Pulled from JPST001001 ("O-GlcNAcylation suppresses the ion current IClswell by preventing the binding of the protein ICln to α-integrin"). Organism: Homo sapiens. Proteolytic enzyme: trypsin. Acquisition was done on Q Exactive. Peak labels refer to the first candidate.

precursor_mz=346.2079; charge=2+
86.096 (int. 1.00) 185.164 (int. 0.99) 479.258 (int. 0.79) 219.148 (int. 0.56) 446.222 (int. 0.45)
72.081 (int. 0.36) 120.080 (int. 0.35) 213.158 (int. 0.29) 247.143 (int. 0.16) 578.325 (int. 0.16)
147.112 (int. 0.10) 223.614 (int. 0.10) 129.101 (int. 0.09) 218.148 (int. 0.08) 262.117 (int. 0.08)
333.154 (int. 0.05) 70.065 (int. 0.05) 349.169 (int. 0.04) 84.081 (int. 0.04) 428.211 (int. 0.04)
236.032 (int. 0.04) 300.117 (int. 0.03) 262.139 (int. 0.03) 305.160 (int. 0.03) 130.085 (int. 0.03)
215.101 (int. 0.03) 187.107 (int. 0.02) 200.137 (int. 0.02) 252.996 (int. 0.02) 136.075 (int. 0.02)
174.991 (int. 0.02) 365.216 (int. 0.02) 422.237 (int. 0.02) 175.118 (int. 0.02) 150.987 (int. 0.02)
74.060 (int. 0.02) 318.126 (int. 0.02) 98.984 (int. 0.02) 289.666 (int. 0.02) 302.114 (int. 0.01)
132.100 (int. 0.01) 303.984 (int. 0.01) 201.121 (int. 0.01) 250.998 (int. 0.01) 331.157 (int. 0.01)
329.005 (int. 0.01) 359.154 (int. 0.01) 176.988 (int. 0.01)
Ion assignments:
147.112	y1 +K
218.148	y2 +A
365.216	y3 +F
422.237	y4 +G
479.258	y5 +G
578.325	y6 +V
289.666	y6^2
213.158	b2 +LV
129.101	y1-18
130.085	y1-17
200.137	y2-18
201.121	y2-17
185.164	a2
262.117	internal GGF
333.154	internal GGFA
72.081	Imm-V
84.081	Imm-K-17
86.096	Imm-L/I
120.080	Imm-F
Putative peptide: LVGGFAK
Posterior probability: 99%
Theoretical neutral mass: 690.4065 Da
Precursor error: -7.5 ppm
Intensity explained: 71%
Bond coverage: 6 of 6
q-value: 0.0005
Protein's organism: Homo sapiens
Residues whose order the peaks leave open: none